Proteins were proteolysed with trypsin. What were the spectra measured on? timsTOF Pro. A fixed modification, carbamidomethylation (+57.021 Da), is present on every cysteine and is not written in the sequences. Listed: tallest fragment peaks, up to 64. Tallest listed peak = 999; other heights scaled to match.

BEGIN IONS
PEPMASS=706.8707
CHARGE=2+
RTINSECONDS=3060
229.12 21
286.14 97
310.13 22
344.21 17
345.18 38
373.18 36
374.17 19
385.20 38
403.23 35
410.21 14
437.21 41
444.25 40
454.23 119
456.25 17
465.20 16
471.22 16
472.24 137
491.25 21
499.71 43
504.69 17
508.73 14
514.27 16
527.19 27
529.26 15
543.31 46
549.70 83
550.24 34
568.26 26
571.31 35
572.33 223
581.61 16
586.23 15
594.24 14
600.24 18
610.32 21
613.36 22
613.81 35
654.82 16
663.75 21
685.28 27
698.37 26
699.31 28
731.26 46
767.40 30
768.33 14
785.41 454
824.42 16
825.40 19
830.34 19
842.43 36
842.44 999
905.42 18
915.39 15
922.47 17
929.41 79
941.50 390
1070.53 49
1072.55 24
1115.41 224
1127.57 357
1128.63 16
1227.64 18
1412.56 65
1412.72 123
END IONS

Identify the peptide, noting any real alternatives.
VSVGEVGPDGLVER (prob. 99%)

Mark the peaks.
mz,ion
842.44,y8
785.41,y7
941.50,y9
1127.57,y11
472.24,b5
454.23,b5-H2O
286.14,internal VGE
1070.53,y10
543.31,a6
444.25,a5
385.20,internal VGEV
571.31,b6
403.23,y3
613.81,y12^2
767.40,y7-H2O
610.32,b7-H2O
229.12,internal EV
824.42,y8-H2O

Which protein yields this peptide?
Fibronectin (LOC113108876, A0A6P6Q4M1, Carassius auratus), residues 937 to 950; number of other genes with the same peptide: 42.